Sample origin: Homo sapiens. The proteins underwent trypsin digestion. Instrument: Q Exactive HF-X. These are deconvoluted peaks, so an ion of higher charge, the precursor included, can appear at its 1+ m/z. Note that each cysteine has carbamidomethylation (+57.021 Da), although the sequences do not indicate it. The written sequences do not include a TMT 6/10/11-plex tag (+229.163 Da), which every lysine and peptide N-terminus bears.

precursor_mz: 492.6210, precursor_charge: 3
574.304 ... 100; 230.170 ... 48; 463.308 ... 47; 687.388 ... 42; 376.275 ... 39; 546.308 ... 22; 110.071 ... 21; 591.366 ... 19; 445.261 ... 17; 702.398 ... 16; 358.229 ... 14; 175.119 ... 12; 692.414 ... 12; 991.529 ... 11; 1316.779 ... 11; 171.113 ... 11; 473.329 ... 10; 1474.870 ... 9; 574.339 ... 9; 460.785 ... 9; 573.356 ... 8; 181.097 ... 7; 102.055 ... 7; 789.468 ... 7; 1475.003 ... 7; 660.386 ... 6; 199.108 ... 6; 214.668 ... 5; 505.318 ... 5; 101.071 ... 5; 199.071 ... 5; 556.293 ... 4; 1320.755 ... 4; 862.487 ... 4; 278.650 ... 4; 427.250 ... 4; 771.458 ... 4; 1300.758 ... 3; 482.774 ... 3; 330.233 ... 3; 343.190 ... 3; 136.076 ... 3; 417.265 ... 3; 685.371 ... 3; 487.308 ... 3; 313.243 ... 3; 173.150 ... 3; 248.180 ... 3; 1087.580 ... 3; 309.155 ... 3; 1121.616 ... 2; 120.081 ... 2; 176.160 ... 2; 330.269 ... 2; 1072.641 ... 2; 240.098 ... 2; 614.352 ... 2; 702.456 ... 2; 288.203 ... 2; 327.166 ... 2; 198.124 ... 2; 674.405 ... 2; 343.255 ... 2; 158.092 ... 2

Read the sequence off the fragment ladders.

Given a precursor m/z of 492.6210 and a charge of 3+, the neutral mass equals 1474.841 Da.

The y ions, taken from the C-terminus, build up from water plus a proton (19.018):
y1 376.275: +357.257 = K(+229.16)
y2 463.308: +87.033 = S
y3 591.366: +128.058 = Q
y4 692.414: +101.048 = T
y5 789.468: +97.054 = P
Going from the last y ion to the whole peptide (MH+): 686.38 = an unresolved gap

Series: b; read from: N-terminus; start: a proton (1.007):
b1 358.229: +357.222 = Q with the terminal +229.16
b2 445.261: +87.032 = S
b3 574.304: +129.043 = E
b4 687.388: +113.084 = L/I

The matched peptide is QSELPTQSK, calculated mass 1474.840 Da. The ladders do not distinguish L from I.

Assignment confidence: 99%
Assigned peaks: 574.304: b3; 230.170: intact tag; 463.308: y2; 687.388: b4; 376.275: y1; 546.308: a3; 591.366: y3; 445.261: b2; 358.229: b1; 692.414: y4; 171.113: internal-PT-CO; 574.339: y3-NH3; 573.356: y3-H2O; 181.097: internal-PT-H2O; 102.055: immonium E; 789.468: y5; 199.108: internal-PT; 101.071: immonium Q; 556.293: b3-H2O; 427.250: b2-H2O; 771.458: y5-H2O; 330.233: a1; 417.265: a2; 309.155: internal-PTQ-H2O; 327.166: internal-PTQ; 674.405: y4-H2O